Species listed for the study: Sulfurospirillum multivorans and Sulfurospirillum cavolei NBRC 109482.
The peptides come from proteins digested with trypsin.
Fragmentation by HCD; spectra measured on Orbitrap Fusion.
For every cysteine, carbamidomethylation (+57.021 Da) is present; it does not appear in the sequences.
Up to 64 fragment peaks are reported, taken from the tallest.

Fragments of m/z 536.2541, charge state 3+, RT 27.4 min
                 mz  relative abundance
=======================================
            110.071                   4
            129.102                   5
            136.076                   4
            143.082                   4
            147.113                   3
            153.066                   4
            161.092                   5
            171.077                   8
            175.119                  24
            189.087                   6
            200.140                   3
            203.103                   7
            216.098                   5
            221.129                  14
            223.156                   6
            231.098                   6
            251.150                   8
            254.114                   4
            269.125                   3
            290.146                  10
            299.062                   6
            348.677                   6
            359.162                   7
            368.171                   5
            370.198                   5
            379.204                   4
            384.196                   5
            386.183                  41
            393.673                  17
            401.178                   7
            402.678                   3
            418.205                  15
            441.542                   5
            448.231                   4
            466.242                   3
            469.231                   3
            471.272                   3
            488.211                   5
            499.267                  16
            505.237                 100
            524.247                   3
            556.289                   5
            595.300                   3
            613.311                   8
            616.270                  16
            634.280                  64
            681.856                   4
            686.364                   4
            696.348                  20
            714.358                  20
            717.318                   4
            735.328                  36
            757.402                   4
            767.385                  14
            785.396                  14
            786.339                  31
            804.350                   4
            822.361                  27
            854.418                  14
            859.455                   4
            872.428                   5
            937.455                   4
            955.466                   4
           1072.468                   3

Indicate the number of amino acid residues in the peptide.
15 residues.

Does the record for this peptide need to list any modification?
Negative.

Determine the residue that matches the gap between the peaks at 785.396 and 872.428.
For a gap of 87.032, the match is serine (S), with residue mass 87.032.

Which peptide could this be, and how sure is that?
TFHIGGTASTESQDR (confidence 0.99)

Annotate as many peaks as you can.
505.237 y4, 634.280 y5, 386.183 b3, 735.328 y6, 822.361 y7, 175.119 y1, 696.348 b7-H2O, 714.358 b7, 616.270 y5-H2O, 499.267 b4, 418.205 y3, 221.129 a2, 767.385 b8-H2O, 785.396 b8, 854.418 b9-H2O, 290.146 y2, 171.077 int. ST-H2O, 613.311 b6, 251.150 int. HI, 203.103 int. TE-CO, 359.162 y6-H2O^2, 401.178 y3-NH3, 223.156 int. HI-CO, 231.098 int. TE, 189.087 int. ST, 348.677 b7-H2O^2, 384.196 b8-H2O^2, 556.289 b5, 368.171 y6^2, 872.428 b9, 216.098 int. SQ, 161.092 int. ST-CO, 488.211 y4-NH3, 955.466 b10-H2O, 804.350 y7-H2O, 757.402 a8, 686.364 a7, 717.318 y6-H2O, 110.071 Imm-H, 402.678 y7-H2O^2, 595.300 b6-H2O, 471.272 a4

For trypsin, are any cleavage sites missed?
Zero missed sites.

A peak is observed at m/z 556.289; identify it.
m/z 556.289 is assigned as b5, that is, the first 5 residues (TFHIG), charge 1+.